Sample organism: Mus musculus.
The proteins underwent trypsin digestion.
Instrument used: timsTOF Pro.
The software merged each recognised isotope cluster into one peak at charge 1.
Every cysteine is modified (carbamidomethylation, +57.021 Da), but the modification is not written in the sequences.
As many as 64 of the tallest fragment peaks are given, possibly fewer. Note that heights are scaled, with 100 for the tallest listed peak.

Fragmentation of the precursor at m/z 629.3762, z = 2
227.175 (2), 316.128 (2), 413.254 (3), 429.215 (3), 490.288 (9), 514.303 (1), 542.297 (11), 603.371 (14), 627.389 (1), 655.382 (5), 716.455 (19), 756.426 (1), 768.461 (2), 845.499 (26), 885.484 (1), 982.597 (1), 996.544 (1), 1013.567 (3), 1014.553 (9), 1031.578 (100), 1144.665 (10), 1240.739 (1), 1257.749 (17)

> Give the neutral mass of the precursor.
Take the m/z, subtract 1.00728, multiply what remains by 2, and you get 1256.738 Da.

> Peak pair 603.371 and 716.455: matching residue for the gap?
The gap amounts to 113.084; the matching residue is leucine or isoleucine (L/I) at residue mass 113.084.

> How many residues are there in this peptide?
The peptide is 9 residues long.

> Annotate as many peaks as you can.
1031.578	y7
845.499	y6
716.455	y5
1257.749	p
603.371	y4
542.297	b4
1144.665	y8
490.288	y3
1014.553	y7-NH3
655.382	b5
413.254	b3
1013.567	y7-H2O
429.215	IWE internal
768.461	b6
316.128	WE internal
227.175	b2
627.389	a5
514.303	a4
982.597	b7

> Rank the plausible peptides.
IIWELIK[+86.0368]EK - high

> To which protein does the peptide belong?
Isocitrate dehydrogenase [NADP] cytoplasmic (Idh1, O88844), residues 21 to 29.